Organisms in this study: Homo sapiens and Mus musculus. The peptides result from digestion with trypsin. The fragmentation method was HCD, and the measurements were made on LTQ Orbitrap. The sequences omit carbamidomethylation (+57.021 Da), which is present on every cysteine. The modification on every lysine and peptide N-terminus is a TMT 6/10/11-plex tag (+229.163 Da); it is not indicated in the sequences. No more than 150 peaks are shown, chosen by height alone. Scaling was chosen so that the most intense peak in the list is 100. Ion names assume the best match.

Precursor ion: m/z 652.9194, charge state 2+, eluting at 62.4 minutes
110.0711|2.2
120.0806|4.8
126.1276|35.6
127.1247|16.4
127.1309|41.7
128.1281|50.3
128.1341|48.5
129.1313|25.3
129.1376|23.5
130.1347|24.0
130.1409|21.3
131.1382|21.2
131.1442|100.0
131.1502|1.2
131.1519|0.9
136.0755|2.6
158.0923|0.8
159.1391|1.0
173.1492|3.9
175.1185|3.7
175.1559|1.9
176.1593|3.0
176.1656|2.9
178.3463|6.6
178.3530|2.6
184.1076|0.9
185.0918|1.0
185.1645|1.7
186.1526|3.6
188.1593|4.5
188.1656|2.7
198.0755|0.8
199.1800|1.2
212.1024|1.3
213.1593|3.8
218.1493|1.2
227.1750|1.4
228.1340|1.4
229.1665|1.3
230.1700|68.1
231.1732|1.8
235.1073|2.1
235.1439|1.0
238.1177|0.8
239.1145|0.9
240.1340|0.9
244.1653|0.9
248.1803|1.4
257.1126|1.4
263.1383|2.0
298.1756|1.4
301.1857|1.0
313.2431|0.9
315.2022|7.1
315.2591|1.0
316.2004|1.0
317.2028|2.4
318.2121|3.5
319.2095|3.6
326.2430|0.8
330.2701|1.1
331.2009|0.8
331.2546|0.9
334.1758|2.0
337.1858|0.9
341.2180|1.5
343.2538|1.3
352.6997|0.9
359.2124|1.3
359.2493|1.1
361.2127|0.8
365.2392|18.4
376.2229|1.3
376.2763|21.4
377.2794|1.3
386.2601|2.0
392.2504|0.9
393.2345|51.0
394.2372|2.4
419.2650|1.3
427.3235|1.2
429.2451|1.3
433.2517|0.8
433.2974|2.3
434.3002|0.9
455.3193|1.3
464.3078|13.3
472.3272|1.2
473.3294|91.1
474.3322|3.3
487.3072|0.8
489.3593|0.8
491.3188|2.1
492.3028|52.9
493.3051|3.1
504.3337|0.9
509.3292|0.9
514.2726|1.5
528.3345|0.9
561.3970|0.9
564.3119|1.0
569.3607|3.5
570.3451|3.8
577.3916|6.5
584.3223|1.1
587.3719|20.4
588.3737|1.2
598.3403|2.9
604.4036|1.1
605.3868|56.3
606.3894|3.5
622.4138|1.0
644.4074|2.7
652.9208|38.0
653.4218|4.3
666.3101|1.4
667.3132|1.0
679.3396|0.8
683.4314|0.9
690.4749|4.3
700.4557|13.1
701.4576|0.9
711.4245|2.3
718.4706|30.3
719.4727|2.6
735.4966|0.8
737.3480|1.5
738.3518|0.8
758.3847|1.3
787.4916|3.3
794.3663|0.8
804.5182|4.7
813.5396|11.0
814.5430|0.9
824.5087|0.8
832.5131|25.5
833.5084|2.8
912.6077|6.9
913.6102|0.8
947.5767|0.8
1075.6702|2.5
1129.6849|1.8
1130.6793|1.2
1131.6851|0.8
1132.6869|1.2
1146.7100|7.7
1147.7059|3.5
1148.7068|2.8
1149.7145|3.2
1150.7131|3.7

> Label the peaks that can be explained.
y1 +K = 376.2763 | y2 +P = 473.3294 | y3 +N = 587.3719 | y4 +L = 700.4557 | y5 +L = 813.5396 | y6 +V = 912.6077 | b1 +Y = 393.2345 | b2 +V = 492.3028 | b3 +L = 605.3868 | b4 +L = 718.4706 | b5 +N = 832.5131 | y1-NH3 = 359.2493 | y2-H2O = 455.3193 | y3-H2O = 569.3607 | y3-NH3 = 570.3451 | y4-NH3 = 683.4314 | a1 = 365.2392 | a2 = 464.3078 | a3 = 577.3916 | a4 = 690.4749 | a5 = 804.5182 | parent-NH3++ = 644.4074 | parent++ = 652.9208 | NP-CO internal = 184.1076 | VL-CO internal = 185.1645 | LL-CO internal = 199.1800 | NP internal = 212.1024 | VL internal = 213.1593 | LL internal = 227.1750 | LN internal = 228.1340 | VLL internal = 326.2430 | LLN internal = 341.2180 | Imm-Y = 136.0755 | tag ion = 230.1700 | reporter ion = 126.1276 | reporter ion = 127.1247 | reporter ion = 127.1309 | reporter ion = 128.1281 | reporter ion = 128.1341 | reporter ion = 129.1313 | reporter ion = 129.1376 | reporter ion = 130.1347 | reporter ion = 130.1409 | reporter ion = 131.1382 | reporter ion = 131.1442 | reporter ion = 131.1502 | reporter ion = 131.1519 | tag ion M+1 = 231.1732 | y1 M+1 = 377.2794 | b1 M+1 = 394.2372 | y2 M+1 = 474.3322 | b2 M+1 = 493.3051 | y3 M+1 = 588.3737 | b3 M+1 = 606.3894 | parent++ M+1 = 653.4218 | y4 M+1 = 701.4576 | b4 M+1 = 719.4727 | y5 M+1 = 814.5430 | y6 M+1 = 913.6102

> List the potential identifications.
YVLLNPK
Assignment confidence: high

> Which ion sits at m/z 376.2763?
Assignment for m/z 376.2763: y1, i.e. the last residue (K), charge 1+.

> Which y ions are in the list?
y1, y2, y3, y4, y5 and y6.

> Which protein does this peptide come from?
Ubiquitin carboxyl-terminal hydrolase 36 (USP36, Q9P275, Homo sapiens), residues 60 to 66.

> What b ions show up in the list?
b1, b2, b3, b4 and b5.